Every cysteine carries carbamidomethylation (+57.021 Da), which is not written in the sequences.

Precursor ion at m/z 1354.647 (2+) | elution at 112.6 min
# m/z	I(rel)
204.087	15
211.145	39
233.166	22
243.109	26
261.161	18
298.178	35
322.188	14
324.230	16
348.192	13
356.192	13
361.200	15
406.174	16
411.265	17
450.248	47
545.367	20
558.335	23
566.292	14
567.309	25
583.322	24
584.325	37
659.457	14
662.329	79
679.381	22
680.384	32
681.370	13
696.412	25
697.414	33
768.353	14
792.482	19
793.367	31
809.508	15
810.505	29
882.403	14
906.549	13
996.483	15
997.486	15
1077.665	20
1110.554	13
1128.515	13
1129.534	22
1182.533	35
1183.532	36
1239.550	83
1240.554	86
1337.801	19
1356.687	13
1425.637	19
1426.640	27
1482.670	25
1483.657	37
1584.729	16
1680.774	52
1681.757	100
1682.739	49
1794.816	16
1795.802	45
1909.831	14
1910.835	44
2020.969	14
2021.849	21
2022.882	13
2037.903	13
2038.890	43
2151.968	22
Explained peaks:
* 322.188 = y2
* 450.248 = y3
* 662.329 = y5
* 793.367 = y6
* 1182.533 = y9
* 1239.550 = y10
* 1425.637 = y11
* 1482.670 = y12
* 1680.774 = y14
* 1794.816 = y15
* 1909.831 = y16
* 2037.903 = y17
* 261.161 = b2
* 348.192 = b3
* 558.335 = b5
* 233.166 = a2
* 298.178 = internal ISP
* 324.230 = internal PII
* 411.265 = internal ISPI
* 1183.532 = y9 isotope
* 1240.554 = y10 isotope
* 1426.640 = y11 isotope
Shortlist:
1. FISPIIQDNPTGWGPYEMPDQFR (99%)
Intensity explained: 41%
Backbone bonds with an ion: 15 of 22
Protein match: Eukaryotic translation initiation factor 3 subunit D (eIF3-S7, Q0ZB77)
Residues: 14-36

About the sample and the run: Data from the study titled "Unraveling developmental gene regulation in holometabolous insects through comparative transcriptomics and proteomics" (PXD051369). Species of origin: Bombyx mori. Sample conditions: material: whole animal; time: pupa, day 3 post-pupation; stage: pupa. Cleavage enzyme: trypsin. Fragmentation by HCD; spectra measured on Orbitrap Exploris 480.